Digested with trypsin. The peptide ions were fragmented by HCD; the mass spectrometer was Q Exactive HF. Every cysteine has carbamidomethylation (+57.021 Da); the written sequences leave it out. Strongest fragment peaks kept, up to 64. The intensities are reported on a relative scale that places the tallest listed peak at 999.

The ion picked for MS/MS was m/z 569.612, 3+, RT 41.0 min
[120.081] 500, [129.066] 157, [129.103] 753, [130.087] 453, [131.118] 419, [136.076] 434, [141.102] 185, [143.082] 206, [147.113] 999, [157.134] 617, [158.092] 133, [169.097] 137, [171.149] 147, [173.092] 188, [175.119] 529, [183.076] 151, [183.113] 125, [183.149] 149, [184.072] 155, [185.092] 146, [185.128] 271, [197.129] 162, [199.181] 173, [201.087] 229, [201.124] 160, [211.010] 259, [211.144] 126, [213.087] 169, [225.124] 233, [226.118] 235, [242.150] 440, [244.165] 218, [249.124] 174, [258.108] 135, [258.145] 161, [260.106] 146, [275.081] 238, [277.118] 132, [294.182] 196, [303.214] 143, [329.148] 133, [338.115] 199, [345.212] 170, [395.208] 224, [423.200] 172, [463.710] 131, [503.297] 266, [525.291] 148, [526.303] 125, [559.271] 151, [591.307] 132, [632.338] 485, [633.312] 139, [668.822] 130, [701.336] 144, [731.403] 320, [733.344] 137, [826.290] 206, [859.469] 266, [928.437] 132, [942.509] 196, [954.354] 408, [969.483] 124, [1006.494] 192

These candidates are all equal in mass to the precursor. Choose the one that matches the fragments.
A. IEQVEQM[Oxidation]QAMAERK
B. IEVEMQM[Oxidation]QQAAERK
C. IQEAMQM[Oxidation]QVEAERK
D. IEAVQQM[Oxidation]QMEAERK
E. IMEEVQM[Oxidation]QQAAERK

It's C: IQEAMQM[Oxidation]QVEAERK. b and y ions matched to peaks: 4 for A, 3 for B, 12 for C, 4 for D and 3 for E.

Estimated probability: 95%
Identified fragments: y1 147.113, y2 303.214, y4 503.297, y5 632.338, y6 731.403, y7 859.469, y8 1006.494, y10 2+ 633.312, y11 2+ 668.822, y12 2+ 733.344, b2 242.150, b6 701.336, y1-H2O 129.103, y1-NH3 130.087, y8-CH4SO 942.509, y9-NH3 2+ 559.271, b2-NH3 225.124, int. QEA 329.148